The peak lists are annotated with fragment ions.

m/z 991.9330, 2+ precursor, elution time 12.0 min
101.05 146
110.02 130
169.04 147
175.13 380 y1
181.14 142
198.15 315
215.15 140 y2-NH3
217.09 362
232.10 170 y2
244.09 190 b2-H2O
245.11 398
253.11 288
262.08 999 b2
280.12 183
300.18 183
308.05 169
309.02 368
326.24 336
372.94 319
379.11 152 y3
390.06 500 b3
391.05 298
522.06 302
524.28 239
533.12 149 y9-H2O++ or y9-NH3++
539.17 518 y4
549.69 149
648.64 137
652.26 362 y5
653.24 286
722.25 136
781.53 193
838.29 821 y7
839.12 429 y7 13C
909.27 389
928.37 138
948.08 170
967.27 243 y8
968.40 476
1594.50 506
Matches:
  M(+15.99)NQPDSIVDEGELC(+57.02)FGR (confidence 0.99)
Chemical formula: C81H127N23O31S2 | Theoretical neutral mass: 1981.8510 Da | Explained intensity: 42% | Cleavages seen: 9 of 16 | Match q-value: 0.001 | Neutral mass: 1981.851 Da | Residues the ladder does not order: M1-N2, P4-D9, G11-E12

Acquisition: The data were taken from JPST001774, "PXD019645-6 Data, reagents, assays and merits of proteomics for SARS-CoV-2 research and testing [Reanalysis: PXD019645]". Cell line lysates digested to peptides, analysed on an Orbitrap Fusion Lumos; includes stable isotope labelled and PRM assays; these runs are reprocessed search results. Peptides were generated by digestion with trypsin. Tandem mass spectra were obtained on Orbitrap Fusion Lumos. Low-resolution MS/MS; allow 0.5 m/z on fragment masses.